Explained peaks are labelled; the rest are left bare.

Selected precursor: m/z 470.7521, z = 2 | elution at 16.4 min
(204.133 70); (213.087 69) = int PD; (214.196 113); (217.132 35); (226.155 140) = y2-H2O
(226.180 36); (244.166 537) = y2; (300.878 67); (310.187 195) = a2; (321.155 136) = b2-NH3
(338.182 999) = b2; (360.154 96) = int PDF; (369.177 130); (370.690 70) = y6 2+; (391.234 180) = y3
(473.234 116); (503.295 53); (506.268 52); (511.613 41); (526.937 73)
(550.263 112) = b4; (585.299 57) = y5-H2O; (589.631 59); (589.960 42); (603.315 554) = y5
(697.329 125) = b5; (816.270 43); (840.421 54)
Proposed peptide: K[Lactyl]HPDFPK
Reliability: fairly confident
Competing matches: none
Calculated mass: 939.4814 Da; Precursor mass error: +8.7 ppm; Share of listed intensity explained: 77%; Bond coverage: 4 of 6; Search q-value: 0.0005; Protein match: Nucleolar transcription factor 1 (UBTF, P17480); Residues: 107-113; Species: Homo sapiens; Precursor neutral mass: 939.490 Da; Order not shown by the fragments: P3-D4, P6-K7

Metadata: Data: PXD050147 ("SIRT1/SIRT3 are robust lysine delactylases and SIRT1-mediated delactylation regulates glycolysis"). organism=Homo sapiens. Sample details: strain: HepG2; material: cells; health: hepatoblastoma; genotype: SIRT1 knockout; extract: lysine lactylation peptide enrichment (pan anti-Kla). The enzyme used for digestion was trypsin. These are HCD spectra acquired on Q Exactive HF.